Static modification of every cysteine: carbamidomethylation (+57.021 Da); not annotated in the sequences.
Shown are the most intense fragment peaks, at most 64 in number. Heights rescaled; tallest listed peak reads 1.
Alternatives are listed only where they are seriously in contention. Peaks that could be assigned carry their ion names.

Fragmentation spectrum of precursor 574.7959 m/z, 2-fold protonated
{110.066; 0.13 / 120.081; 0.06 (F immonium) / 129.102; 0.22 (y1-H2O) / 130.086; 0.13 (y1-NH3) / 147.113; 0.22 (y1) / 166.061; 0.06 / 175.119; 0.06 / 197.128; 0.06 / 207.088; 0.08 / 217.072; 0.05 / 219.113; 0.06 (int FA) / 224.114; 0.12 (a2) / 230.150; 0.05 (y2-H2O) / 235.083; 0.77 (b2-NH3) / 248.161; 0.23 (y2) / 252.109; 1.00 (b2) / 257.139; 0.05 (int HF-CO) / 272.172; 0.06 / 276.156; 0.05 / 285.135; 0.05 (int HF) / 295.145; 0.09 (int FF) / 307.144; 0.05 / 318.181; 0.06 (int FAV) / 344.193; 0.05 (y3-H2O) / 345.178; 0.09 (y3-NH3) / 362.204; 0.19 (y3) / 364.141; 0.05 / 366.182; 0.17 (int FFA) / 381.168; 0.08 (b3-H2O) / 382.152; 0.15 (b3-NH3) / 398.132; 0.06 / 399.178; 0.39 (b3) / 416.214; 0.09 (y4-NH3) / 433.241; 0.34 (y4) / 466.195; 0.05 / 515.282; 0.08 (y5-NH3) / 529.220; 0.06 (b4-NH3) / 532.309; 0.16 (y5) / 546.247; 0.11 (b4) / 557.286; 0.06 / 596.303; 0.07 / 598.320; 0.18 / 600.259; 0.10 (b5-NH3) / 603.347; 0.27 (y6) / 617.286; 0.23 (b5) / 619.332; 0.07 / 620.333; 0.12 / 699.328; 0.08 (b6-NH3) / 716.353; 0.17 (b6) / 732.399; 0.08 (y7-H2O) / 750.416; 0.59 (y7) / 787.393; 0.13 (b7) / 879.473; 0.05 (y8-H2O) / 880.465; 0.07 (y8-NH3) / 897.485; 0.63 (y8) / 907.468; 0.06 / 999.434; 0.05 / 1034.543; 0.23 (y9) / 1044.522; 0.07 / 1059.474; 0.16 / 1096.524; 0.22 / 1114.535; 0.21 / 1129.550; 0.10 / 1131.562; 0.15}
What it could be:
#1 NHFFAVANTK - very high
Theoretical neutral mass: 1147.5774 Da | Share of listed intensity explained: 77% | Backbone bonds with an ion: 9 of 9 | Protein: Uncharacterized protein (g.30992, A0A1B6GH00) | Neutral mass: 1147.577 Da | Order not fixed by the main ion series: none

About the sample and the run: Sample conditions: organism: Cuerna striata; material: spermatostyles (pooled from several males); extract: SDS-PAGE gel slice, in-gel tryptic digest; fraction: gel slice 3. Enzymatic digestion was performed using trypsin. Recorded on Orbitrap Fusion Lumos.